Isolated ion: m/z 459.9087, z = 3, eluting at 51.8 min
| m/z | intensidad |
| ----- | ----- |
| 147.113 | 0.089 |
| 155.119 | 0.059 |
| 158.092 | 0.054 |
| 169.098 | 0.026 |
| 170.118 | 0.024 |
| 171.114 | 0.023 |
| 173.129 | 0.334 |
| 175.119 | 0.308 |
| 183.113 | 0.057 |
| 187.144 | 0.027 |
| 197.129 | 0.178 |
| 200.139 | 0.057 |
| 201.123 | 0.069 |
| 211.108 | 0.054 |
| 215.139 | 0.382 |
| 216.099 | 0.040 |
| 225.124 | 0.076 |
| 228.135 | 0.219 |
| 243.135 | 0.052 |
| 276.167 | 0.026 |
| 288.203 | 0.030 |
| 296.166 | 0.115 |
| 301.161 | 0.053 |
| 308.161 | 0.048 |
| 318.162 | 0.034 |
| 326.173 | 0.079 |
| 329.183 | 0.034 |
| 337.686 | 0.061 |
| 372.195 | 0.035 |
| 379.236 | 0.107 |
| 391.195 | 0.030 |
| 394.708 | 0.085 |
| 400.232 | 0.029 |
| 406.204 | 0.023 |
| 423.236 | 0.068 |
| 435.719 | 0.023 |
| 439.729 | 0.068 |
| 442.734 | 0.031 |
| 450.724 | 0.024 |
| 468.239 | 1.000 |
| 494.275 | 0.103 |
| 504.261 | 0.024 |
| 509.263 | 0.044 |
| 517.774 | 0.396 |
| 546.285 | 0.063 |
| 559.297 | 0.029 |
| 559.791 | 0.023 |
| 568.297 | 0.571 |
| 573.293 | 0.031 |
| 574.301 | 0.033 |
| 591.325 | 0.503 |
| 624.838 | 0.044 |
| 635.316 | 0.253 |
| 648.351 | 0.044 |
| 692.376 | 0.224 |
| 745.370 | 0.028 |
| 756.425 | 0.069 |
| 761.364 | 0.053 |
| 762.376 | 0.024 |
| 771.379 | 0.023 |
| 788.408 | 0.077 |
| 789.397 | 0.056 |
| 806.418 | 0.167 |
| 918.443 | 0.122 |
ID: ELTVGSRPFSER (99%)
Modified residues: none
Calculated mass: 1376.7048 Da
Mass error: -0.4 ppm
Intensity explained: 57%
Backbone bonds with an ion: 8 of 11
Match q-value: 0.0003
Measured neutral mass: 1376.704 Da
Order not fixed by the main ion series: S6-R7, P8-F9, S10-E11
Annotated peaks: 468.24 is y(8)^2+, 568.30 is y(10)^2+, 517.77 is y(9)^2+, 215.14 is a(2), 173.13 is int. TV-28, 175.12 is y(1), 635.32 is y(5), 918.44 is y(8)-17, 326.17 is b(3)-18, 225.12 is b(2)-18, 201.12 is int. TV, 439.73 is y(7)^2+, 183.11 is int. TV-18, 158.09 is y(1)-17, 301.16 is int. GSR, 243.14 is b(2), 509.26 is y(9)-17^2+, 624.84 is y(11)^2+, 318.16 is y(5)^2+, 391.20 is y(3), 559.30 is y(10)-18^2+, 400.23 is int. VGSR

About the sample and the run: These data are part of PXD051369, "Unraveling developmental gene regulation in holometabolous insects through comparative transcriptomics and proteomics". Organism: Bombyx mori. Conditions of this sample: material: whole animal; time: pupa, day 3 post-pupation; stage: pupa. Protease for the digest: trypsin. Instrument used: Orbitrap Exploris 480. Fragmentation used: HCD.